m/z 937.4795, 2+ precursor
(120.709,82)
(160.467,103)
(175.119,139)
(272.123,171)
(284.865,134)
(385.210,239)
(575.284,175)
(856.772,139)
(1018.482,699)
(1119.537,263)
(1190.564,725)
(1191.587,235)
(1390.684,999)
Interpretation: GDVLVTVATGALSDAEAER
Est. probability: 0.90
Chemical formula: C78H132N22O31; Precursor mass error: +0.8 ppm; Intensity explained: 83%; Bonds covered: 8 of 18; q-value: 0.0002; From protein: Calpain-7-like isoform X1 (LOC113498687, A0A7E5W1U8); Measured neutral mass: 1872.944 Da; Order not shown by the fragments: G1-V3, T6-V7, G10-D14, A15-E18
Explained peaks: 175.119: y1, 272.123: b3, 385.210: b4, 575.284: y5, 1018.482: y10, 1119.537: y11, 1190.564: y12, 1390.684: y14

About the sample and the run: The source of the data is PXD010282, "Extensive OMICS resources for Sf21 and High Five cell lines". Organisms in this study: Spodoptera frugiperda and Trichoplusia ni. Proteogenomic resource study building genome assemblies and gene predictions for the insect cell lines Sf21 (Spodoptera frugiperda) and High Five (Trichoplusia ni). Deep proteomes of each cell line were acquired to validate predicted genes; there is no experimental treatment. Sample details: strain: High Five; material: cells; extract: tryptic peptides, high pH reversed-phase prefractionated; method: MaxQuant Andromeda peak list, HCD FTMS. The proteins had been digested by trypsin. Multiply charged fragments may be listed at their singly charged m/z, since the data were charge-deconvoluted.